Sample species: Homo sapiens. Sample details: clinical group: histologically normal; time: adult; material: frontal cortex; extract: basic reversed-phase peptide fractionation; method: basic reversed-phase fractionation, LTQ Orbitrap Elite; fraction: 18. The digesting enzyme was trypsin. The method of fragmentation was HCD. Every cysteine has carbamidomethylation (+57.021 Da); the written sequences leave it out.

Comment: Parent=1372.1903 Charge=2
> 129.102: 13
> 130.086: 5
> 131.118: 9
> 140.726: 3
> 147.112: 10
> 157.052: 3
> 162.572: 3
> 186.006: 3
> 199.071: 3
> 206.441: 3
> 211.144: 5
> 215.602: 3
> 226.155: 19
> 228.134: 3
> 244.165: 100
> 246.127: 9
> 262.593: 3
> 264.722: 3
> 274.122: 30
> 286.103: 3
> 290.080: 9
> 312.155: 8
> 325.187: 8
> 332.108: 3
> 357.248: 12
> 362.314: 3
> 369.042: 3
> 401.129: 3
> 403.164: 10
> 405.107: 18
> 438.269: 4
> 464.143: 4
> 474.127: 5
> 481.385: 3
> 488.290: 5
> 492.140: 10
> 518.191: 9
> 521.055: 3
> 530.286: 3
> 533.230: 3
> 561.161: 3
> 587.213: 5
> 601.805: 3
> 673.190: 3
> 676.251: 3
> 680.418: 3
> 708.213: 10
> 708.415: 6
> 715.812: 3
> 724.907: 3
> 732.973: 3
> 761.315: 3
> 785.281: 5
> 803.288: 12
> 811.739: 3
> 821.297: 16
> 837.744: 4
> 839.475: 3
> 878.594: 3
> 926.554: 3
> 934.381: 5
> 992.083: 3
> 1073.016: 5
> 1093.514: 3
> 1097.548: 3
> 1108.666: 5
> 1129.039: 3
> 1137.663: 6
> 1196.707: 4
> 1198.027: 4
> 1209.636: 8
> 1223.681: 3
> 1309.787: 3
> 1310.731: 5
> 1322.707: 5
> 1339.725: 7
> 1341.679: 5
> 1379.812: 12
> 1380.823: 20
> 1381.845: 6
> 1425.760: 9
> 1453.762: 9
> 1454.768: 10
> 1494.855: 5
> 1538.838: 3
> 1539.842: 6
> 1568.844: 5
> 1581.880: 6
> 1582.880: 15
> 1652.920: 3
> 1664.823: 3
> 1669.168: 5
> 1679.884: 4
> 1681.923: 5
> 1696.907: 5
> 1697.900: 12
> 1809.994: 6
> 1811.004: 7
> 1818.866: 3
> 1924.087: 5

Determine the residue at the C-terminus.
Lysine, symbol K.

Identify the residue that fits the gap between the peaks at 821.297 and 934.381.
The match is leucine or isoleucine (L/I): gap 113.084, residue mass 113.084.

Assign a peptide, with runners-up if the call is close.
ICEDSSELLDSDALNRPLNIMIPK
Estimated probability: 99%
Lower-ranked matches: none in contention

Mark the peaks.
129.102 is y_1-H2O+ | 130.086 is y_1-NH3+ | 147.112 is y_1+ | 226.155 is y_2-H2O+ | 244.165 is y_2+ | 246.127 is a_2+ | 274.122 is b_2+ | 325.187 is internal-PLN | 332.108 is internal-EDS | 357.248 is y_3+ | 403.164 is b_3+ | 405.107 is internal-CED | 438.269 is internal-PLNI | 488.290 is y_4+ | 492.140 is internal-CEDS | 518.191 is b_4+ | 587.213 is b_5-H2O+ | 803.288 is b_7-H2O+ | 821.297 is b_7+ | 934.381 is b_8+ | 1379.812 is y_12+ | 1380.823 is y_12+ M+1 | 1494.855 is y_13+ | 1581.880 is y_14+ | 1679.884 is y_15-NH3+ | 1696.907 is y_15+ | 1809.994 is y_16+ | 1811.004 is y_16+ M+1

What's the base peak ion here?
m/z 244.165 is assigned as y_2+, that is, the last 2 residues (PK), charge 1+.

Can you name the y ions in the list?
y1, y2, y3, y4, y12, y13, y14, y15 and y16.

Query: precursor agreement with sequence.
The m/z calculates to 1372.1857, so the error is +3.4 ppm.

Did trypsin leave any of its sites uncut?
Missed sites: 0.